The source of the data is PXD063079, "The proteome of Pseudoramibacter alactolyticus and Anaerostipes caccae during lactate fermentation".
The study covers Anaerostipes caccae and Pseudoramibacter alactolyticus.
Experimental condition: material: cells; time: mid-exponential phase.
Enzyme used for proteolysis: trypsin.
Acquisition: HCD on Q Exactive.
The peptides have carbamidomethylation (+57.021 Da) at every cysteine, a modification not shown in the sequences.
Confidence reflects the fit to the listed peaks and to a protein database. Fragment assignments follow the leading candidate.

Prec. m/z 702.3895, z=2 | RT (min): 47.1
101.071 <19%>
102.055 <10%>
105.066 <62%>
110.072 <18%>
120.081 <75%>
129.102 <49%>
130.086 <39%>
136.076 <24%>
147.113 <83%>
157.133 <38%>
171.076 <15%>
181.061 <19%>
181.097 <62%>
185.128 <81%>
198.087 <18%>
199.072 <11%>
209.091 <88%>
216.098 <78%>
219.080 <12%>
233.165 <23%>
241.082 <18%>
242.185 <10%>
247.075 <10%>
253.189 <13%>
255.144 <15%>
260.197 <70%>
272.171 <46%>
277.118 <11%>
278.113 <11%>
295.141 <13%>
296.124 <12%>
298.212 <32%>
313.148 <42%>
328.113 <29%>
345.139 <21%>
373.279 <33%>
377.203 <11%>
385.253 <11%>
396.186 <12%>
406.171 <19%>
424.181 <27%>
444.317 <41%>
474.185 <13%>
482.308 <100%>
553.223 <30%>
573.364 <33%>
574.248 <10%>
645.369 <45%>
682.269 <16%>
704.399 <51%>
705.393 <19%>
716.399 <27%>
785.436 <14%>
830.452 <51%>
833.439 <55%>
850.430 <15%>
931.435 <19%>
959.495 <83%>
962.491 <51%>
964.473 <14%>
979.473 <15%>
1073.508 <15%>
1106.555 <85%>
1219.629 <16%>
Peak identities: 272.171 is y2 +PR | 385.253 is y3 +I | 482.308 is y4 +P | 645.369 is y5 +Y | 716.399 is y6 +A | 830.452 is y7 +N | 959.495 is y8 +E | 1106.555 is y9 +F | 1219.629 is y10 +L | 185.128 is b2 +LA | 298.212 is b3 +L | 255.144 is y2-NH3 | 157.133 is a2 | 102.055 is immonium E | 120.081 is immonium F | 136.076 is immonium Y
Top hit: LALFENAYPIPR (high, 99%)
PTMs: none | Calculated mass: 1402.7609 Da | Error: +2.5 ppm | Intensity explained: 35% | Taxon: Pseudoramibacter alactolyticus | Stretches of unproven order: L1-A2, P11-R12